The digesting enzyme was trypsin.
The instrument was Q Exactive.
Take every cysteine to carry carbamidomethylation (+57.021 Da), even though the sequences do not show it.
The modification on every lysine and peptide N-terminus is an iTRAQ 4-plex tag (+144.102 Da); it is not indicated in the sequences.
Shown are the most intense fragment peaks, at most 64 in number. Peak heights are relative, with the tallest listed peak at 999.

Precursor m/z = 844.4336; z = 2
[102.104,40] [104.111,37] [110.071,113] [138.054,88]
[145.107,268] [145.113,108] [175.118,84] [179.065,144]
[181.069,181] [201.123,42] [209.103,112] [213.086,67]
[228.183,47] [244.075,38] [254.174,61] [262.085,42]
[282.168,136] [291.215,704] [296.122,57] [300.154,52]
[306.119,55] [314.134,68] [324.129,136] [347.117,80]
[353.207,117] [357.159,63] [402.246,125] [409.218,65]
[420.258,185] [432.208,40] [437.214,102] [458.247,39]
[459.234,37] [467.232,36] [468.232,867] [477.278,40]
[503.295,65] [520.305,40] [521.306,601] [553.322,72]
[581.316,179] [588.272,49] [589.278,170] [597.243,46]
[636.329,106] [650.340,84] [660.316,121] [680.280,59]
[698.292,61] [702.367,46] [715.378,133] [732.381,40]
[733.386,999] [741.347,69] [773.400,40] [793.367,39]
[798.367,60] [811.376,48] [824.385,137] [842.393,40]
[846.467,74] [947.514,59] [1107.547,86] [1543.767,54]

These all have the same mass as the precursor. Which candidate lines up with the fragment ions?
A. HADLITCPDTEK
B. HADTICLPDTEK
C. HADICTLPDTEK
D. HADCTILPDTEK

Candidate C. b and y ions matched: 10 for A, 10 for B, 14 for C and 10 for D.

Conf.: 99%
Labelled peaks:
m/z 110.07: imm. H
m/z 213.09: internal PD
m/z 244.08: internal CT-H2O
m/z 254.17: a1
m/z 262.09: internal CT
m/z 282.17: b1
m/z 291.22: y1
m/z 296.12: internal PDT-H2O
m/z 300.15: internal ADI
m/z 314.13: internal PDT
m/z 353.21: b2
m/z 402.25: y2-H2O
m/z 420.26: y2
m/z 468.23: b3
m/z 503.30: y3-H2O
m/z 521.31: y3
m/z 553.32: a4
m/z 581.32: b4
m/z 636.33: y4
m/z 715.38: y5-H2O
m/z 733.39: y5
m/z 741.35: b5
m/z 824.39: b6-H2O
m/z 842.39: b6
m/z 846.47: y6
m/z 947.51: y7
m/z 1107.55: y8